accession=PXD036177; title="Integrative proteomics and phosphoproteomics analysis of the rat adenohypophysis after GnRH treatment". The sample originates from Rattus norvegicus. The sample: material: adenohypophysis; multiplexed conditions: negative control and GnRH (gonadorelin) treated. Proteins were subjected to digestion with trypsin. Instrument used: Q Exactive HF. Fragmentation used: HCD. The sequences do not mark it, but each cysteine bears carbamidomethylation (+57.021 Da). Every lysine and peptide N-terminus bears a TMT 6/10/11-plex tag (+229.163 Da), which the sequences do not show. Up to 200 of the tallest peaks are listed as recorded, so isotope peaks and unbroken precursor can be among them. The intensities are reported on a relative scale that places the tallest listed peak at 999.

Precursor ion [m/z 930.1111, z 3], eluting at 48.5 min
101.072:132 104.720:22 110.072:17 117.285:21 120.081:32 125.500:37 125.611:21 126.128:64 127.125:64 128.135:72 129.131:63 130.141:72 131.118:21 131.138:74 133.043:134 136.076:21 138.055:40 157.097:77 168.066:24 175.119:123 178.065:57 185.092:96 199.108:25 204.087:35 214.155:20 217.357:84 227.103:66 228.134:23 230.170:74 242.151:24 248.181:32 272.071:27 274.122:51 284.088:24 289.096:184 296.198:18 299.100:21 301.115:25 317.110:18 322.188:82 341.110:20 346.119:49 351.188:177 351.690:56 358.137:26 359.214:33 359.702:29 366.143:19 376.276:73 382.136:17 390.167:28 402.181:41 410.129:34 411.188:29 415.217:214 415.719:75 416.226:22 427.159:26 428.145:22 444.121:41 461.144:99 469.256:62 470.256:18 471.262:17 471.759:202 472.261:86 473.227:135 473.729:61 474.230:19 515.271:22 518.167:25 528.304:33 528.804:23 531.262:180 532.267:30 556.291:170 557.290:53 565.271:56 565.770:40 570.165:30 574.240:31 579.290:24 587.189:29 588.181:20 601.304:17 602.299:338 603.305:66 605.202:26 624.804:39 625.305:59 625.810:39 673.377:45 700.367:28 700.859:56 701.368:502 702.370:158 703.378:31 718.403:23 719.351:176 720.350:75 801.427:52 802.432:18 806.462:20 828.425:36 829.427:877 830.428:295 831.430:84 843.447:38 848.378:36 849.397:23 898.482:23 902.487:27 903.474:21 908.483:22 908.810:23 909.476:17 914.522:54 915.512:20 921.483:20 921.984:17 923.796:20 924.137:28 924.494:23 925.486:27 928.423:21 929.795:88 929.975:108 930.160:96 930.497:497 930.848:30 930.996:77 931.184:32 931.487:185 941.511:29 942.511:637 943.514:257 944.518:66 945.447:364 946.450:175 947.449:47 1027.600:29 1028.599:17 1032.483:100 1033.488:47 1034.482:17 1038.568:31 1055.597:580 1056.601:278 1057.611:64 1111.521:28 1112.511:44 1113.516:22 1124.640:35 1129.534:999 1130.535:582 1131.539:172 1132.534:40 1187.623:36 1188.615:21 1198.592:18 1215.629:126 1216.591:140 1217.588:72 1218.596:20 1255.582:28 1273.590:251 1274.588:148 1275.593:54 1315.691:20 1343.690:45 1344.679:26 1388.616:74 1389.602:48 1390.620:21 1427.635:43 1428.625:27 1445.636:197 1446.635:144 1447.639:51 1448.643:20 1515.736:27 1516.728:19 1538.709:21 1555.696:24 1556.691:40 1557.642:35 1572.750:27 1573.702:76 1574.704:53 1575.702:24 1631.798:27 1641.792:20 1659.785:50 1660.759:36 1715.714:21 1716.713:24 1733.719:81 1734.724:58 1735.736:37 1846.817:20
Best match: EGDAVQLLCQGDGSPSPEYSFFR
Confidence: very strong, 99%
Calculated monoisotopic mass: 2787.3013 Da
Intensity explained: 74%
Bond coverage: 20 of 22
Source protein: Basal cell adhesion molecule (Bcam, Q9ESS6)
Position in protein: 277-299
Species: Rattus norvegicus
Residues whose order the peaks leave open: G2-D3, P17-E18
Ion assignments: immonium Q = 101.072 | immonium F = 120.081 | tag reporter = 126.128 | tag reporter = 127.125 | tag reporter = 128.135 | tag reporter = 129.131 | tag reporter = 130.141 | tag reporter = 131.138 | immonium C(cam) = 133.043 | immonium Y = 136.076 | internal SP-28 = 157.097 | y1 = 175.119 | internal SP = 185.092 | internal PE-28 = 199.108 | internal QL-28 = 214.155 | internal PE = 227.103 | internal VQ = 228.134 | cleaved tag = 230.170 | internal QL = 242.151 | internal LC = 274.122 | internal CQ = 289.096 | internal QGD = 301.115 | internal GDGS = 317.110 | y2 = 322.188 | internal CQG = 346.119 | internal QGDG = 358.137 | b1 = 359.214 | internal PEY = 390.167 | internal LCQ = 402.181 | internal PSPE = 411.188 | internal CQGD = 461.144 | y3 = 469.256 | y3 isotope = 470.256 | y7^2+ = 473.227 | y7^2+ isotope = 473.729 | y7^2+ 2nd isotope = 474.230 | b3 = 531.262 | b3 isotope = 532.267 | y4 = 556.291 | y4 isotope = 557.290 | y9^2+ = 565.271 | y9^2+ isotope = 565.770 | b4 = 602.299 | b4 isotope = 603.305 | a5 = 673.377 | b5 = 701.368 | b5 isotope = 702.370 | b5 2nd isotope = 703.378 | y5 = 719.351 | y5 isotope = 720.350 | a6 = 801.427 | a6 isotope = 802.432 | b6 = 829.427 | b6 isotope = 830.428 | b6 2nd isotope = 831.430 | a7 = 914.522 | b7-18 = 924.494 | b7-17 = 925.486 | y7-17 = 928.423 | b7 = 942.511 | b7 isotope = 943.514 | b7 2nd isotope = 944.518 | y7 = 945.447 | y7 isotope = 946.450 | y7 2nd isotope = 947.449 | a8 = 1027.600 | a8 isotope = 1028.599 | y8 = 1032.483 | y8 isotope = 1033.488 | b8-17 = 1038.568 | b8 = 1055.597 | b8 isotope = 1056.601 | b8 2nd isotope = 1057.611 | y9-18 = 1111.521 | y9-17 = 1112.511 | y9-17 isotope = 1113.516 | y9 = 1129.534 | y9 isotope = 1130.535 | y9 2nd isotope = 1131.539 | y9 3rd isotope = 1132.534 | b9-17 = 1198.592 | b9 = 1215.629 | y11-18 = 1255.582 | y11 = 1273.590 | y11 isotope = 1274.588 | y11 2nd isotope = 1275.593 | a10 = 1315.691 | b10 = 1343.690 | y12 = 1388.616 | y13-18 = 1427.635 | y13 = 1445.636 | y13 isotope = 1446.635 | y13 2nd isotope = 1447.639 | y13 3rd isotope = 1448.643 | b12 = 1515.736 | b12 isotope = 1516.728 | y14-18 = 1555.696 | y14-18 isotope = 1556.691 | b13 = 1572.750 | y14 = 1573.702 | y14 isotope = 1574.704 | y14 2nd isotope = 1575.702 | a14 = 1631.798 | b14-18 = 1641.792 | b14 = 1659.785 | y15-18 = 1715.714 | y15-17 = 1716.713 | y15 = 1733.719 | y15 isotope = 1734.724 | y15 2nd isotope = 1735.736 | y16 = 1846.817